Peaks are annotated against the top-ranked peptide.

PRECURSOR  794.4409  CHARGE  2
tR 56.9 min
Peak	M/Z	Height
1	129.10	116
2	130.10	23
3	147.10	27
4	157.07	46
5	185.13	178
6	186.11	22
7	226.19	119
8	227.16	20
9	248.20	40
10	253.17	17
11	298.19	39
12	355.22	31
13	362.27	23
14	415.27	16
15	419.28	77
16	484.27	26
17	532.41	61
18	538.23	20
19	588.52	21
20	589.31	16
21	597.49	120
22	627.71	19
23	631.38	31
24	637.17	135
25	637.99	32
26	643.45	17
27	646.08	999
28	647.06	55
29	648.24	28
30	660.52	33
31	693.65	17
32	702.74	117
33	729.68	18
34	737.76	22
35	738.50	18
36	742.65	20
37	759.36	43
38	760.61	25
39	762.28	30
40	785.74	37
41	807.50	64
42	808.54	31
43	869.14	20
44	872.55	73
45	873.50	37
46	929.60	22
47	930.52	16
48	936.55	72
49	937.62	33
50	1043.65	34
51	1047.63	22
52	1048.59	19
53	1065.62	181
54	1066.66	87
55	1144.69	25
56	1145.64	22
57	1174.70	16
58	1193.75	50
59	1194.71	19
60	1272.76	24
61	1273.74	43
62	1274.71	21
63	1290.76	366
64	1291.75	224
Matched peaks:
147.10 y1 +K
248.20 y2 +T
362.27 y3 +N
419.28 y4 +G
532.41 y5 +L
660.52 y6 +Q
807.50 y7 +F
936.55 y8 +E
1065.62 y9 +E
1193.75 y10 +K
597.49 y10++
1290.76 y11 +P
646.08 y11++
702.74 y12++ +I
185.13 b2 +LA
298.19 b3 +I
129.10 y1-H2O
643.45 y6-NH3
1047.63 y9-H2O
1272.76 y11-H2O
1273.74 y11-NH3
637.17 y11-H2O++
808.54 y7 isotope
937.62 y8 isotope
1066.66 y9 isotope
1194.71 y10 isotope
1274.71 y11-NH3 isotope
1291.75 y11 isotope
Best match: LAIPKEEFQLGNTK (prob. 99%)
Elemental formula: C72H118N18O22
Monoisotopic mass: 1586.8668 Da
Precursor mass error: +0.3 ppm
Matched intensity: 75%
Bonds covered: 12 of 13
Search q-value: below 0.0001

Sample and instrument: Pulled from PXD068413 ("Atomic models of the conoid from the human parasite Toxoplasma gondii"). Source species: Toxoplasma gondii. The digestion used trypsin. Acquired on Orbitrap Eclipse. Expect fragment mass errors of up to 0.5 m/z.